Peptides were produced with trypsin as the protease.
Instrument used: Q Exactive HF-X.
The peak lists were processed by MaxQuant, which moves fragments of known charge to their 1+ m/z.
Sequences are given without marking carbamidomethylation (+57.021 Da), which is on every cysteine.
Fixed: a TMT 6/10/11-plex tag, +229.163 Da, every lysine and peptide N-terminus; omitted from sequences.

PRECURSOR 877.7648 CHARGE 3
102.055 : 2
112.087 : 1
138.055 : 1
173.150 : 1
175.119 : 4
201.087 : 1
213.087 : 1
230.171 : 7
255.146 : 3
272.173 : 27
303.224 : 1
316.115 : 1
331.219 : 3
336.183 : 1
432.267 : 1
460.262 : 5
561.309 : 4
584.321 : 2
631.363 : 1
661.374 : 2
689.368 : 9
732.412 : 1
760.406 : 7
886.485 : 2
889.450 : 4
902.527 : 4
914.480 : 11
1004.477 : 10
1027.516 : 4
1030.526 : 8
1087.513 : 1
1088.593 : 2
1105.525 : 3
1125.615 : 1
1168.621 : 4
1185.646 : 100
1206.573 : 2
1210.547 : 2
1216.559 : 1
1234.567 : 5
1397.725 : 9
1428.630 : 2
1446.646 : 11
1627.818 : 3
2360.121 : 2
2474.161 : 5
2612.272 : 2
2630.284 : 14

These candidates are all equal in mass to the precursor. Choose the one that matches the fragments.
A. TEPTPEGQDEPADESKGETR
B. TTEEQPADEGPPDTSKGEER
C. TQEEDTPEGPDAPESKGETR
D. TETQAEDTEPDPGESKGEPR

D, TETQAEDTEPDPGESKGEPR.

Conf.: very strong
Fragment annotation: 175.12: y1, 272.17: y2, 902.53: y6, 1088.59: y8, 1185.65: y9, 1397.73: y11, 1627.82: y13, 331.22: b1, 460.26: b2, 561.31: b3, 689.37: b4, 760.41: b5, 889.45: b6, 1004.48: b7, 1105.53: b8, 1234.57: b9, 1446.65: b11, 2360.12: b18, 255.15: y2-NH3, 1168.62: y9-NH3, 584.32: y9-H2O++, 1216.56: b9-H2O, 1428.63: b11-H2O, 303.22: a1, 432.27: a2, 661.37: a4, 732.41: a5, 1206.57: a9, 201.09: internal AE, 213.09: internal PD, 316.12: internal AED, 631.36: internal GESK, 102.06: immonium E, 112.09: immonium R-NH3, 230.17: whole tag